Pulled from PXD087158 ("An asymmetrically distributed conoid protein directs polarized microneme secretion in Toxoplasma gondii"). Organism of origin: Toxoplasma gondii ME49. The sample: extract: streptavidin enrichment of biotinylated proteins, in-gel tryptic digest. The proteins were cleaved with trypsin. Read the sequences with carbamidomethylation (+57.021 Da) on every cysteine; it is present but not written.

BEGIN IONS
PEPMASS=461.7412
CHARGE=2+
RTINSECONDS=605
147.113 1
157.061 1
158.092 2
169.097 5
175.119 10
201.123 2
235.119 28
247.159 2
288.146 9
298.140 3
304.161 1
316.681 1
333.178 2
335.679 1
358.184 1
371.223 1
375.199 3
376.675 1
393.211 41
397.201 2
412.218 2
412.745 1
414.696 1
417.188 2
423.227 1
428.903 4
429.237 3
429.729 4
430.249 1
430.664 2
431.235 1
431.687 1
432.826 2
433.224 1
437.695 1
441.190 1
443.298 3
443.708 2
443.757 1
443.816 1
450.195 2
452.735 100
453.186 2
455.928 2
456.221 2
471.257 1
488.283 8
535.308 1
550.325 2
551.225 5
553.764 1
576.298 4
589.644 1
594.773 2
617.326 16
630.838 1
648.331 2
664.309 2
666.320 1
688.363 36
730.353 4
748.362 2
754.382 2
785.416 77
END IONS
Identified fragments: y1 +R = 175.119; y2 +E = 304.161; y3 +A = 375.199; y4 +L = 488.283; y5 +E = 617.326; y6 +A = 688.363; y7 +P = 785.416; y7++ = 393.211; b2 +HP = 235.119; b7 = 748.362; y1-NH3 = 158.092; y4-NH3 = 471.257; y6-H2O++ = 335.679; b3-H2O = 288.146; b4-H2O = 417.188; b7-H2O = 730.353; p-H2O++ = 452.735; internal PA = 169.097; internal PAE = 298.140
Possible peptides:
#1 HPAELAER 0.99
Modified residues: none
Elemental formula: C39H63N13O13
Precursor error: +1.1 ppm
Explained intensity: 81%
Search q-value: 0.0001
Protein: Helicase associated domain (Ha2) protein (TGME49_318440, A0A125YMN8)
Species: Toxoplasma gondii
Precursor neutral mass: 921.468 Da